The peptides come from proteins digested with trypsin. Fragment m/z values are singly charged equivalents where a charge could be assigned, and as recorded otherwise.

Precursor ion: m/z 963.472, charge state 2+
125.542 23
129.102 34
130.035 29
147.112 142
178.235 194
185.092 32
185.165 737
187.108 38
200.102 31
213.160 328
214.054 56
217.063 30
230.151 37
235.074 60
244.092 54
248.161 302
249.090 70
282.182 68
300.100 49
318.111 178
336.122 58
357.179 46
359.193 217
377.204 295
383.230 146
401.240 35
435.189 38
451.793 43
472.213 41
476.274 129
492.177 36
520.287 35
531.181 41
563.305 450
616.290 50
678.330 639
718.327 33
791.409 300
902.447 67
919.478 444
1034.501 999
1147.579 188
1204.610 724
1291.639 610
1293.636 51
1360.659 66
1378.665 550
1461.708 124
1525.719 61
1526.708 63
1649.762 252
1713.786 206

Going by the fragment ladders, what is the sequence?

The precursor, m/z 963.472 with charge state 2+, has neutral mass 1924.929 Da.

The y ladder begins at 19.018 (water plus a proton) and is read from the C-terminus:
y1 147.112: +128.094 = K
y2 248.161: +101.049 = T
y3 377.204: +129.043 = E
y4 476.274: +99.070 = V
y5 563.305: +87.031 = S
y6 678.330: +115.025 = D
y7 791.409: +113.079 = L/I
y8 919.478: +128.069 = Q
y9 1034.501: +115.023 = D
y10 1147.579: +113.078 = L/I
y11 1204.610: +57.031 = G
y12 1291.639: +87.029 = S
y13 1378.665: +87.026 = S
y14 1525.719: +147.054 = M(+15.99)
y16 1713.786: +188.067 = tentatively G + M, or S + T, order unknown
Intact peptide (MH+) less the final y ion: 212.15 = tentatively L/I + V, order unknown

b series | from N-terminus | start H+ (1.007):
b2 213.160: +212.153 = tentatively L/I + V, order unknown
b4 401.240: +188.080 = tentatively G + M, or S + T, order unknown

Together the steps give [212.153 Da][188.080 Da]M[+15.9949]SSGLDQLDSVETK, with each open stretch written as its mass. L stands for leucine or isoleucine, which have the same mass.

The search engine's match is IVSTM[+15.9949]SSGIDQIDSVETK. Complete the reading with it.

212.153 Da is IV, whose residues add up to 212.152.
188.080 Da is ST, whose residues add up to 188.080.
Total: 1924.930 Da calculated, 1924.929 Da from the precursor.

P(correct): 0.99
Annotation: 147.11 is y1, 248.16 is y2, 377.20 is y3, 476.27 is y4, 563.31 is y5, 678.33 is y6, 791.41 is y7, 919.48 is y8, 1034.50 is y9, 1147.58 is y10, 1204.61 is y11, 1291.64 is y12, 1378.67 is y13, 1525.72 is y14, 1713.79 is y16, 213.16 is b2, 401.24 is b4, 129.10 is y1-H2O, 230.15 is y2-H2O, 359.19 is y3-H2O, 902.45 is y8-NH3, 1360.66 is y13-H2O, 1461.71 is y14-CH4SO, 282.18 is b3-H2O, 383.23 is b4-H2O, 185.17 is a2, 187.11 is int. VS, 217.06 is int. M[+15.9949]S-H2O, 235.07 is int. M[+15.9949]S, 244.09 is int. DQ, 249.09 is int. TM[+15.9949], 318.11 is int. STM[+15.9949]-H2O, 336.12 is int. STM[+15.9949], 357.18 is int. IDQ, 435.19 is int. VSTM[+15.9949]